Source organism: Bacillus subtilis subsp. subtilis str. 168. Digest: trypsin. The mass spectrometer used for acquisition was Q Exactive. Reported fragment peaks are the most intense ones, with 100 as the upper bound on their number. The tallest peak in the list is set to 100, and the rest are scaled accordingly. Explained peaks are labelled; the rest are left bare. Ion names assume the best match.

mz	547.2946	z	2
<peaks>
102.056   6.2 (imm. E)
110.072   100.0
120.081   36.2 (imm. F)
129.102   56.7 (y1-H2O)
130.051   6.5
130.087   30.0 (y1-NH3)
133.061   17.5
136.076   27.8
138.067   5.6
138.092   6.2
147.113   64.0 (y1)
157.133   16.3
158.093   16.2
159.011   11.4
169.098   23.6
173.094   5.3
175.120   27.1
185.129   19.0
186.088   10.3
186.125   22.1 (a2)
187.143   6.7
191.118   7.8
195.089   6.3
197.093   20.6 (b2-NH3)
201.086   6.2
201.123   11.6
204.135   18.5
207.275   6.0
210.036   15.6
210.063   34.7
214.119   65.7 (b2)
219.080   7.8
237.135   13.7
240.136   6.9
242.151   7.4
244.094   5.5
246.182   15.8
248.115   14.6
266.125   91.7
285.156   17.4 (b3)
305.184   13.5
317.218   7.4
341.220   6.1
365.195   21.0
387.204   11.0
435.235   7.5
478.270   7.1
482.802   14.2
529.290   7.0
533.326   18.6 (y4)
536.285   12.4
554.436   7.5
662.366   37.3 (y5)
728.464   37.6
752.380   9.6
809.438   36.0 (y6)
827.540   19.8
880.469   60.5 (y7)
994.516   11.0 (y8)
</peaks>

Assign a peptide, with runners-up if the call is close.
VNAFEMVRK
Confidence: high, 99%

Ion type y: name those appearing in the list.
y1, y4, y5, y6, y7 and y8.

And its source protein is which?
Bacilliredoxin reductase Bdr (bdr, P50736), residues 91 to 99.

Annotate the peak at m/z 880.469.
The peak at m/z 880.469 is y7: the last 7 residues (AFEMVRK), charge 1+.

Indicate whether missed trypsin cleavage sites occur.
The sequence shows 1: after R8.